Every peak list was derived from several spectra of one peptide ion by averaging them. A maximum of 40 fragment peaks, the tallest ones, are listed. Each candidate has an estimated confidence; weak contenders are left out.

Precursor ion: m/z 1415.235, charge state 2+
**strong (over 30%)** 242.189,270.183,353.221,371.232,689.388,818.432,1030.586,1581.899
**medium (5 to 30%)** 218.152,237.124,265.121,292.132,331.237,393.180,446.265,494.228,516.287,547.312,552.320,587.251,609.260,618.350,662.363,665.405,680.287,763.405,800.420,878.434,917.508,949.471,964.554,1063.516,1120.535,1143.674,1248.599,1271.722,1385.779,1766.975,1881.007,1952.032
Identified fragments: 218.152 y2, 237.124 TY-28 internal, 242.189 a2, 265.121 TY internal, 270.183 b2, 292.132 YQ internal, 331.237 y3, 353.221 b3-18, 371.232 b3, 393.180 TYQ internal, 446.265 y4, 494.228 TYQT internal, 516.287 b4-18, 547.312 y5, 552.320 PVNQI internal, 618.350 y6, 662.363 b5, 665.405 PVNQIL internal, 689.388 y7, 763.405 b6, 800.420 y8-18, 818.432 y8, 878.434 b7, 917.508 y9, 949.471 b8, 1030.586 y10, 1063.516 b9, 1120.535 b10, 1143.674 y11, 1248.599 b11, 1271.722 y12, 1385.779 y13, 1581.899 y15, 1766.975 y17, 1881.007 y18
Likeliest peptide: [+57.0215]-LVTYQTDANGQPVNQILVEAATDIAK, firm
Share of listed intensity explained: 95%; Protein match: Succinate--CoA ligase [ADP-forming] subunit beta (sucC, P0A836); Residues: 81-106; Taxon: Escherichia coli; Residues whose order the peaks leave open: L1-V2, Y4-Q5, P12-V13, A25-K26

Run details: Sample organism: Escherichia coli. Method used for fragmentation: HCD.